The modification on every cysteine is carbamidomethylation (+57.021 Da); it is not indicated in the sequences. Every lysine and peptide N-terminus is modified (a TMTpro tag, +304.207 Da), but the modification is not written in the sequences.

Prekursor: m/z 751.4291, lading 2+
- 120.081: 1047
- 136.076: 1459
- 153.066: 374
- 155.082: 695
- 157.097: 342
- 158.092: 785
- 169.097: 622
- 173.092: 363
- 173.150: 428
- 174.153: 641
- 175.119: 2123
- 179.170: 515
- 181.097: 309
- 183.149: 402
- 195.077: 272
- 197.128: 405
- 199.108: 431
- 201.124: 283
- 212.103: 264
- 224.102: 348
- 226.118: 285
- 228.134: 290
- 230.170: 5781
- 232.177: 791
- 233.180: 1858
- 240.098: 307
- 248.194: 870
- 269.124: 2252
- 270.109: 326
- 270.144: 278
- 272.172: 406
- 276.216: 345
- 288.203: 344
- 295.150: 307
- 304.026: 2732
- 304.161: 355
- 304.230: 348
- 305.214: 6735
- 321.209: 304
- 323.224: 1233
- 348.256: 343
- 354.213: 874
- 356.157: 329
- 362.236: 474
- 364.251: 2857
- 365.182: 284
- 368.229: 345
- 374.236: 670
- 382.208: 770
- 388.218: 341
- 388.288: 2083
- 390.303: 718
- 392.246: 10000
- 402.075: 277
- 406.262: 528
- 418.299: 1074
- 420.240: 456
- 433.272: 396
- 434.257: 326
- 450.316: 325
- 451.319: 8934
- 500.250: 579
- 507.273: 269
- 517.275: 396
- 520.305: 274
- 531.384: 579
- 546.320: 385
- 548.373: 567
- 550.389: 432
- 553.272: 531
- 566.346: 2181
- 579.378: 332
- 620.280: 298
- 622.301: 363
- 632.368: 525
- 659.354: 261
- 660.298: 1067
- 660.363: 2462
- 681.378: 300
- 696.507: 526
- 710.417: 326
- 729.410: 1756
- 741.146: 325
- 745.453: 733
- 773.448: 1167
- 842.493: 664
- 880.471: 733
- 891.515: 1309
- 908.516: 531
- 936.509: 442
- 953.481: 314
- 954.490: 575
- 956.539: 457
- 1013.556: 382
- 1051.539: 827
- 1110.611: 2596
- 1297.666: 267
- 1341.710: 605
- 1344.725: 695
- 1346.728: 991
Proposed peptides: {"SPGNLYDK": 0.99}
Molecular formula: C55[13C]14H110N12[15N]4O20
Calculated mass: 1500.8433 Da
Mass error: +0.2 ppm
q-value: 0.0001
Protein match: dolichyl-diphosphooligosaccharide--protein glycotransferase (Stt3b, A0ABK0L9F4)
Protein's organism: Rattus norvegicus
Neutral mass: 1500.844 Da
Residues whose order the peaks leave open: none
Peak annotations: b1 at 392.246 | y1 at 451.319 | cleaved tag at 305.214 | a1 at 364.251 | y7 at 1110.611 | b4 at 660.363 | int PGN at 269.124 | y2 at 566.346 | y3 at 729.410 | imm Y at 136.076 | b5 at 773.448 | int PGNLYD at 660.298 | b7 at 1051.539 | int PGNL at 382.208 | a5 at 745.453 | y4 at 842.493 | a6 at 908.516 | a4 at 632.368 | y5 at 956.539 | b6 at 936.509 | b3 at 546.320 | y6 at 1013.556

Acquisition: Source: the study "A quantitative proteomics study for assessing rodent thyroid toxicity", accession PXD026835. The sample derives from Rattus norvegicus. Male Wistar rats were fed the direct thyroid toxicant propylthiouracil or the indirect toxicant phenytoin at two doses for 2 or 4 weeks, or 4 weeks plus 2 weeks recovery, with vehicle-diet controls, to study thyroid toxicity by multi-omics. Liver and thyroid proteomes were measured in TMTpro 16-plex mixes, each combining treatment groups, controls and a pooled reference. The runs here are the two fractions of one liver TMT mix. Proteolytic enzyme: trypsin. Acquired on Q Exactive HF with HCD.